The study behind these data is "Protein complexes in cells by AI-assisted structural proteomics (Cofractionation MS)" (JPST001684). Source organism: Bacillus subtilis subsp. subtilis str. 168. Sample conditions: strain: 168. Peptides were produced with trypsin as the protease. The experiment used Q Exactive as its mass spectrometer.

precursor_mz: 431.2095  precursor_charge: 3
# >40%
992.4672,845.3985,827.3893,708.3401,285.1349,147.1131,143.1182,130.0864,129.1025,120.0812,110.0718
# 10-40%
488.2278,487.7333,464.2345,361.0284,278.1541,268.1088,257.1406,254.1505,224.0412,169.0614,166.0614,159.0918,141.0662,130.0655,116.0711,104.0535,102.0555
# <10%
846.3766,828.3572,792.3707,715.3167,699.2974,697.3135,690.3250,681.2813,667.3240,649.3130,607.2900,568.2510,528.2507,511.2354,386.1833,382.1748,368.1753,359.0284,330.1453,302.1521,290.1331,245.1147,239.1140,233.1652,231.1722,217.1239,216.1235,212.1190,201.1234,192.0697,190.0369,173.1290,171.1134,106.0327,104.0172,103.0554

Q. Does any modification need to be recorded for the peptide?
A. Yes. What should be reported: methylation on E7.

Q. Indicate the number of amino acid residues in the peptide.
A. 10 residues long.

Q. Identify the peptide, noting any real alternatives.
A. EGIFHTE[Methyl]WMK (good, 90%)

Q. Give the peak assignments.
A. 147.1131 y1; 278.1541 y2; 464.2345 y3; 607.2900 y4; 708.3401 y5; 845.3985 y6; 992.4672 y7; 129.1025 y1-H2O; 130.0864 y1-NH3; 690.3250 y5-H2O; 827.3893 y6-H2O; 487.7333 y7-H2O 2+; 488.2278 y7-NH3 2+; 169.0614 b2-H2O; 667.3240 b6-H2O; 102.0555 a1; 143.1182 int(GI-CO); 171.1134 int(GI); 239.1140 int(HT); 245.1147 int(TE[Methyl]); 257.1406 int(FH-CO); 285.1349 int(FH); 302.1521 int(E[Methyl]W-CO); 330.1453 int(E[Methyl]W); 368.1753 int(FHT-H2O); 382.1748 int(HTE[Methyl]); 386.1833 int(FHT); 568.2510 int(HTE[Methyl]W); 104.0535 imm M; 110.0718 imm H; 120.0812 imm F; 159.0918 imm W

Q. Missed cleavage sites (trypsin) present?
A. Missed sites: 0.

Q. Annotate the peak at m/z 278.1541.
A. The peak at m/z 278.1541 is the ion y2, which here means the last 2 residues (MK), charge 1+.